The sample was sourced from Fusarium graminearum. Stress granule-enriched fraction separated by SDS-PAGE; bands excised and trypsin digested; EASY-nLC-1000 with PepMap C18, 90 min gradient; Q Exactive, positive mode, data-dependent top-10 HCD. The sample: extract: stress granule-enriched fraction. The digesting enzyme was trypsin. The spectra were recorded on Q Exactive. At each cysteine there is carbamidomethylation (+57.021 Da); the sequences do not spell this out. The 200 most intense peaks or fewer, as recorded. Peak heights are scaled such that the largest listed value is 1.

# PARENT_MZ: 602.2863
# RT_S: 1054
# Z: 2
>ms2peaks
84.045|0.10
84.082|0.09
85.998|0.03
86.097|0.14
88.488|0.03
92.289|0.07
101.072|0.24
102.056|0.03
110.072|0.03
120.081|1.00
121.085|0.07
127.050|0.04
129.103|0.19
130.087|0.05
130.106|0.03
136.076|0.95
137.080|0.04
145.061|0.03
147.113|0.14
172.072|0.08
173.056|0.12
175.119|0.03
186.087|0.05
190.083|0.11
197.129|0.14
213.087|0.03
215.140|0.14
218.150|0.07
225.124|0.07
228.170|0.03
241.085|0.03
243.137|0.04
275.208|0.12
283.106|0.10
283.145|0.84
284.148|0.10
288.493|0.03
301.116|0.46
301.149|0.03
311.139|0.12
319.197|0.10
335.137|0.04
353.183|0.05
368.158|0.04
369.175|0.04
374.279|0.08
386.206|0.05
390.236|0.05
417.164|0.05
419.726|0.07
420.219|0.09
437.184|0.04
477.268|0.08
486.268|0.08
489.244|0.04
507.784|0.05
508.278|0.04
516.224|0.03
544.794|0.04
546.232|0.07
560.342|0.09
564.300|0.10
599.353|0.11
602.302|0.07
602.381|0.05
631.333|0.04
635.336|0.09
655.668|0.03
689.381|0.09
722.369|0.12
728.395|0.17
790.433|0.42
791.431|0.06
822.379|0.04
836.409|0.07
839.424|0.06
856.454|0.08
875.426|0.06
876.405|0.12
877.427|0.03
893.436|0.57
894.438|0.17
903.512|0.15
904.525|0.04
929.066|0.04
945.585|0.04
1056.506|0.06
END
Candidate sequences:
  FYGNSASSATAK - high, 99%
Elemental formula: C52H78N14O19
Calculated monoisotopic mass: 1202.5568 Da
Mass error: +1.1 ppm
Explained intensity: 54%
From protein: Cytochrome c peroxidase, mitochondrial (CCP1, Q4ING3)
Position in protein: 64-75
Species: Gibberella zeae
Observed mass: 1202.558 Da
Peaks accounted for: {"84.08": "K-NH3 immonium", "120.08": "F immonium", "121.09": "F immonium isotope", "129.10": "y1-H2O", "130.09": "y1-NH3", "130.11": "y1-H2O isotope", "136.08": "Y immonium", "137.08": "Y immonium isotope", "147.11": "y1", "172.07": "internal GN", "218.15": "y2", "283.15": "a2", "284.15": "a2 isotope", "311.14": "b2", "319.20": "y3", "335.14": "internal YGN", "368.16": "b3", "390.24": "y4", "477.27": "y5", "564.30": "y6", "635.34": "y7", "722.37": "y8", "836.41": "y9", "875.43": "y10-H2O", "876.41": "y10-NH3", "893.44": "y10", "894.44": "y10 isotope", "1056.51": "y11"}